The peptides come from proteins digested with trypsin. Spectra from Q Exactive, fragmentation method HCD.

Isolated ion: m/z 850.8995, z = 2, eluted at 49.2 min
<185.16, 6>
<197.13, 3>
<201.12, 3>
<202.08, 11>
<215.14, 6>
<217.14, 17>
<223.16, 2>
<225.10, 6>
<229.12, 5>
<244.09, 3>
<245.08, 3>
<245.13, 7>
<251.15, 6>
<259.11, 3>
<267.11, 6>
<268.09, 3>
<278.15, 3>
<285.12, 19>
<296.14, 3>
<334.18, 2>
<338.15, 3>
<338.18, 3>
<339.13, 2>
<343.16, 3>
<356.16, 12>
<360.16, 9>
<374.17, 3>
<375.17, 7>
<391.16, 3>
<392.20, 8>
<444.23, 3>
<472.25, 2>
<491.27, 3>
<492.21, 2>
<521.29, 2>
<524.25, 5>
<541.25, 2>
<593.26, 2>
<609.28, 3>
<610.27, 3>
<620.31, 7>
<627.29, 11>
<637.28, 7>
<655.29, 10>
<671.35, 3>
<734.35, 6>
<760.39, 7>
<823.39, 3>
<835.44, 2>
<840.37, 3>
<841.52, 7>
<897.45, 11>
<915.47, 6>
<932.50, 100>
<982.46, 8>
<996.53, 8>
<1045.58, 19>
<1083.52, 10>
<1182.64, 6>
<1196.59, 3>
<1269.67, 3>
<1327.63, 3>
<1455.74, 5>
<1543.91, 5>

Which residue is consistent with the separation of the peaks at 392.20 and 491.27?
The interval measures 99.07 and matches valine (V), residue mass 99.07.

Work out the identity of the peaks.
278.15 y2 +MK, 392.20 y3 +N, 491.27 y4 +V, 620.31 y5 +E, 734.35 y6 +N, 982.46 y8 +TF, 1083.52 y9 +T, 1196.59 y10 +L, 1327.63 y11 +M, 202.08 b2 +NS, 374.17 b4 +TA, 375.17 y3-17, 285.12 b3-18, 356.16 b4-18, 343.16 int. NEV, 391.16 int. FNE, 492.21 int. TFNE

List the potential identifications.
NSTAMLTTFNEVNMK
Confidence in the match: 99%
Close rivals: none in contention

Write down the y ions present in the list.
y2, y3, y4, y5, y6, y8, y9, y10 and y11.

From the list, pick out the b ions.
b2 and b4.

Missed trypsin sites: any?
No missed cleavages.

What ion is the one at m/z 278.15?
Identity of m/z 278.15: y2 - the last 2 residues (MK), charge 1+.